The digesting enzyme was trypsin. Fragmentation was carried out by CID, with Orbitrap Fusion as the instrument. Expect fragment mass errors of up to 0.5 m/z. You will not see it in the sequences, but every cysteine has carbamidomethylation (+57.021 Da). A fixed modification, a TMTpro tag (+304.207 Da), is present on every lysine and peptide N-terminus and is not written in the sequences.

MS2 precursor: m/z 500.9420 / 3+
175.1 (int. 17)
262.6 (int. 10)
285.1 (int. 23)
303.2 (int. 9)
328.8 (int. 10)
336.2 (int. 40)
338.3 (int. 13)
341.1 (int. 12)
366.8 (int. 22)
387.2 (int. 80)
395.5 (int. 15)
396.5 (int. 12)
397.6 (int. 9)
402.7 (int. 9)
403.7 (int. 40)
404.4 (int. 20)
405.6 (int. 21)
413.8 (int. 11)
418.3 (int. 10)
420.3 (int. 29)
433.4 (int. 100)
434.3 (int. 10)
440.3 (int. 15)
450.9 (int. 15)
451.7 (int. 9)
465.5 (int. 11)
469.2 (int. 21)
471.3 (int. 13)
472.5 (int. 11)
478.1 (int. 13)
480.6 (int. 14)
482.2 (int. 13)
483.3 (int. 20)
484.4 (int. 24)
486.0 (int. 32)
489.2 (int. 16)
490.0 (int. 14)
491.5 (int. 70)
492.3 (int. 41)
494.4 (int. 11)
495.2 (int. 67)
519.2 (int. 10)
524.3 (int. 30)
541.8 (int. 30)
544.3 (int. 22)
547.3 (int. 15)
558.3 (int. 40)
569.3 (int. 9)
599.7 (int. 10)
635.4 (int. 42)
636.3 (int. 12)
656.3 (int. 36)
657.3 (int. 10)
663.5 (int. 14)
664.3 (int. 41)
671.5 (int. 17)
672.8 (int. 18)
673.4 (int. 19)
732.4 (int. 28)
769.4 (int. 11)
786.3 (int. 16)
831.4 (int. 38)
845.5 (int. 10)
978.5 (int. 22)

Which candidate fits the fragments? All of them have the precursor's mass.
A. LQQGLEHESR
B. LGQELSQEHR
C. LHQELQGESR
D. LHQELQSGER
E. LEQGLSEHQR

LEQGLSEHQR, option E.

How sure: confident, 99%
Peak annotations:
y1 175.1
y2-H2O or y4^2 285.1
y2 303.2
y5^2 328.8
y7^2 413.8
b1 418.3
y3 440.3
p-H2O^3 495.2
b2 547.3
y4 569.3
y5 656.3
y5 isotope 657.3
b9^2 664.3
b4 732.4
y6 769.4
b5 845.5